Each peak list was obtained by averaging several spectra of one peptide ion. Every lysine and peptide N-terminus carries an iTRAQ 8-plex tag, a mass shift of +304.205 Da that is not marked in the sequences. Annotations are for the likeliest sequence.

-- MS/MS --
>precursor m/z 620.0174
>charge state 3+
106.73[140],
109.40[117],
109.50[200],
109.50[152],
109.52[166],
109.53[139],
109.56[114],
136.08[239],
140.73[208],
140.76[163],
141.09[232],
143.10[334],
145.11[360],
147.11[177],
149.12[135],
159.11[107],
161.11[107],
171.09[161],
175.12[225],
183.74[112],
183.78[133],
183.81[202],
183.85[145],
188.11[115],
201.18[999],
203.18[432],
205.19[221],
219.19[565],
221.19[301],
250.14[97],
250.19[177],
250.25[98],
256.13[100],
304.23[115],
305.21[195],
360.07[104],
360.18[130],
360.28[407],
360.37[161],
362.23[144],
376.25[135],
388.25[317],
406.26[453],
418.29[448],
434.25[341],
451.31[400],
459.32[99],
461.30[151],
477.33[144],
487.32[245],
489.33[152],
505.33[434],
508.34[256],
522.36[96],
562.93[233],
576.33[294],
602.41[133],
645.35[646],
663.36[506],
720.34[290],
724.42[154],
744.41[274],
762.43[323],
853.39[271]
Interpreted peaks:
451.31: y1+ +K
508.34: y2+ +G
724.42: y4+ +SE
434.25: b1+ +E
576.33: b3+ +AA
663.36: b4+ +S
762.43: b5+ +V
645.35: b4-H2O+
744.41: b5-H2O+
406.26: a1+
305.21: intact tag
Top candidate: EAASVVSSVSEGK - 0.99
Calculated monoisotopic mass: 1857.0305 Da
Matched intensity: 25%
Order not fixed by the main ion series: V6-V9, S10-E11

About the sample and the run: Organism(s): Arabidopsis thaliana. Fragmentation was carried out by HCD.